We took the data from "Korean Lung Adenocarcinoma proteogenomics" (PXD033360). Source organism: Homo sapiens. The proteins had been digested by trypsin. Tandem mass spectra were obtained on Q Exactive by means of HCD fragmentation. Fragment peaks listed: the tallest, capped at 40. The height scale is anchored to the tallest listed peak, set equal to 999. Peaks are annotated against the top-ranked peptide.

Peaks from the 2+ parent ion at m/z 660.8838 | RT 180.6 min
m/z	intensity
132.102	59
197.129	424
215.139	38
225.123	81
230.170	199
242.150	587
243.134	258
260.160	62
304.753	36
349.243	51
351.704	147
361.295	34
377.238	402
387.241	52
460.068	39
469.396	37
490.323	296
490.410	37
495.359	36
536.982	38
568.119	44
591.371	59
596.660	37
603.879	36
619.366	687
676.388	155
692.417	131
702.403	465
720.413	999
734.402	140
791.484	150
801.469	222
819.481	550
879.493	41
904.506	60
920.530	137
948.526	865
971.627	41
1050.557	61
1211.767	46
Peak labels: 132.102 = y1 +I, 260.160 = y2 +Q, 702.403 = y6, 377.238 = b1 +[+229.1629]-F, 490.323 = b2 +L, 619.366 = b3 +E, 720.413 = b4 +T, 819.481 = b5 +V, 948.526 = b6 +E, 242.150 = y2-H2O, 243.134 = y2-NH3, 801.469 = b5-H2O, 349.243 = a1, 591.371 = a3, 692.417 = a4, 791.484 = a5, 920.530 = a6, 230.170 = whole tag
Shortlist:
1) [+229.1629]-FLETVELQI: 99%
Modified residues: a TMT 6/10/11-plex tag on the N-terminus; Mass error: -0.7 ppm; Share of listed intensity explained: 79%; Cleavages seen: 8 of 8; From protein: Large ribosomal subunit protein uL1 (RPL10A, P62906); Protein positions: 28-36; Taxon: Homo sapiens; Specificity: one end was not made by the enzyme